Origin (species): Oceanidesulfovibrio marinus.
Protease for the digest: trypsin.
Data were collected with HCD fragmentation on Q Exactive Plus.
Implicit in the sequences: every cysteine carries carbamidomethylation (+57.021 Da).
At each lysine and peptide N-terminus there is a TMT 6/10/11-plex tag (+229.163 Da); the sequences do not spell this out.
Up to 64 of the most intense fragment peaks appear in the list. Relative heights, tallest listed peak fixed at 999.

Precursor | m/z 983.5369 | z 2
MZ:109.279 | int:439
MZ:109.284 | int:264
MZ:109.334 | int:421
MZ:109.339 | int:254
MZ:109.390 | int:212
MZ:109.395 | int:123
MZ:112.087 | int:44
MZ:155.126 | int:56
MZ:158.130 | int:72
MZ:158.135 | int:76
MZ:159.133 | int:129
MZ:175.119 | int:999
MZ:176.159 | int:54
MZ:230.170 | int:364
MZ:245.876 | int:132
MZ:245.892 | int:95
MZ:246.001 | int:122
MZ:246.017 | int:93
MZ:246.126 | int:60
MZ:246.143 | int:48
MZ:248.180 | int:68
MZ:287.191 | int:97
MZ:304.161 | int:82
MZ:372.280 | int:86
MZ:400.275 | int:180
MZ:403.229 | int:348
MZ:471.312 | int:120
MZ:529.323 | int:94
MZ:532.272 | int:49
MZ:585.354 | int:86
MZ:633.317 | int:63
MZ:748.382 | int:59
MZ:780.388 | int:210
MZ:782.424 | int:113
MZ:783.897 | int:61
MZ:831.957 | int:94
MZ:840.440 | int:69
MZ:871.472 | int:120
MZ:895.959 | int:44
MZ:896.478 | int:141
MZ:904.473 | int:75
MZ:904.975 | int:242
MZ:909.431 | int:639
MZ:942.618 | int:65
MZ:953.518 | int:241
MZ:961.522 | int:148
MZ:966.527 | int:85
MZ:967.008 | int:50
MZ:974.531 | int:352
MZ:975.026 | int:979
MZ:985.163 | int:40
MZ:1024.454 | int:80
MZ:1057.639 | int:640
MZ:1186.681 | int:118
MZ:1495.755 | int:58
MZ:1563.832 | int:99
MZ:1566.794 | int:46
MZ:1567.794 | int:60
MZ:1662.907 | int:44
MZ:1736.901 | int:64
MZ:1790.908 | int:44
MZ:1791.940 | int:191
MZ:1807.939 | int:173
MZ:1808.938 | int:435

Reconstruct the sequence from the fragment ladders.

The precursor ion (m/z 983.5369, charge 2+) has a neutral mass of 1965.059 Da.

Reading the y ions from the C-terminus, with water plus a proton (19.018) as the start:
y1 175.119: +156.101 = R
y2 304.161: +129.042 = E
y3 403.229: +99.068 = V
y4 532.272: +129.043 = E
y5 633.317: +101.045 = T
y6 780.388: +147.071 = F
y7 909.431: +129.043 = E
y8 1024.454: +115.023 = D
y10 1495.755: +471.301 = a gap that may be K(+229.16) + N (this step gives no order)
y11 1566.794: +71.039 = A
From the last y ion up to MH+: 399.27 = a gap that may be A + V, or G + L/I, after taking off the terminal +229.16 (this step gives no order)

b ladder, read from the N-terminal end, beginning with a proton (1.007):
b1 287.191: +286.184 = G with the terminal +229.16
b2 400.275: +113.084 = L/I
b3 471.312: +71.037 = A
b4 585.354: +114.042 = N
b5 942.618: +357.264 = K(+229.16)
b6 1057.639: +115.021 = D
b7 1186.681: +129.042 = E
b 1563.832: +377.151 = a gap, left open
b 1662.907: +99.075 = V
b 1791.940: +129.033 = E
(MH+ - H2O) less the final b ion: 156.12 = R

The peptide GLANKDEFTEVER is the match, with a theoretical mass of 1965.057 Da. The masses do not tell L from I, so that choice is not read from the ladders.

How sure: confident
Peak labels: 112.09: immonium R-NH3; 175.12: y1; 230.17: intact tag; 287.19: b1; 304.16: y2; 372.28: a2; 400.28: b2; 403.23: y3; 471.31: b3; 529.32: b6++; 532.27: y4; 585.35: b4; 633.32: y5; 748.38: y10++; 780.39: y6; 782.42: b10++; 783.90: y11++; 831.96: b11++; 840.44: y12++; 896.48: b12++; 909.43: y7; 942.62: b5; 974.53: p-H2O++; 975.03: p-NH3++; 1024.45: y8; 1057.64: b6; 1186.68: b7; 1495.76: y10; 1563.83: b10; 1566.79: y11; 1567.79: y11 13C; 1662.91: b11; 1791.94: b12